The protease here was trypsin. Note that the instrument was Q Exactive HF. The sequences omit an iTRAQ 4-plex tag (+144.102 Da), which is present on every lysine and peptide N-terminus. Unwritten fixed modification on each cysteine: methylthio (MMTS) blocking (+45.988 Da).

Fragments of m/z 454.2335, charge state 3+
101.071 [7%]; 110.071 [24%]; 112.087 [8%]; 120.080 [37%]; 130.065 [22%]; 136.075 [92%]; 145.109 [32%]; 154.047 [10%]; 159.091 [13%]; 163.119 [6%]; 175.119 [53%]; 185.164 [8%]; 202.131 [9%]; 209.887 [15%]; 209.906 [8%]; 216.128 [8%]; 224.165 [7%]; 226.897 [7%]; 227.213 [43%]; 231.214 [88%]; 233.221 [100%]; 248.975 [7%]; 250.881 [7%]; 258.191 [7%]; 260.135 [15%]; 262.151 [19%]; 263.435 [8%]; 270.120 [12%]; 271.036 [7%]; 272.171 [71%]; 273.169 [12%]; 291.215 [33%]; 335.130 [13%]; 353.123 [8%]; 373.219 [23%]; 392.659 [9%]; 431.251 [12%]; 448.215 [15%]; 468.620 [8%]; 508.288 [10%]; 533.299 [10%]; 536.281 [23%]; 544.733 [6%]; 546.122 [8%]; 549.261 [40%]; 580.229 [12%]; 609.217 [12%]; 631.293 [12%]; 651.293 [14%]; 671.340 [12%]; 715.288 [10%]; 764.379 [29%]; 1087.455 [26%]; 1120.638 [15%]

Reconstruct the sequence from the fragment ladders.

In neutral form, the 3+ precursor at m/z 454.2335 has a mass of 1359.679 Da.

y ions: C-terminus first, starting mass water plus a proton (19.018):
y1 175.119: +156.101 = R
y2 262.151: +87.032 = S
y? 448.215: +186.064 = possibly W, or A + D, or E + G (order not shown)
y? 549.261: +101.046 = T
From the last y ion up to MH+: 811.42 = an unassigned stretch

From the N-terminus, the b series, with one proton (1.007) as its origin:
b1 260.135: +259.128 = D with the terminal +144.10
b2 373.219: +113.084 = L/I
b3 536.281: +163.062 = Y

From b 536.281, y 549.261 and the neutral mass: 276.15 = possibly L/I + Y (order not shown)

The steps fix DLY{276.15}T{186.064}SR, where a mass stands for residues that they leave open. L = Leu or Ile.

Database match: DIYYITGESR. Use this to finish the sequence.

276.15 Da is YI, whose residues add up to 276.147.
186.064 Da is GE, whose residues add up to 186.064.
Total: 1359.679 Da calculated, 1359.679 Da from the precursor.

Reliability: 99%
Fragment annotation: 112.087 imm R-NH3, 136.075 imm Y, 145.109 intact tag, 175.119 y1, 260.135 b1, 262.151 y2, 373.219 b2, 448.215 y4, 508.288 a3, 536.281 b3, 549.261 y5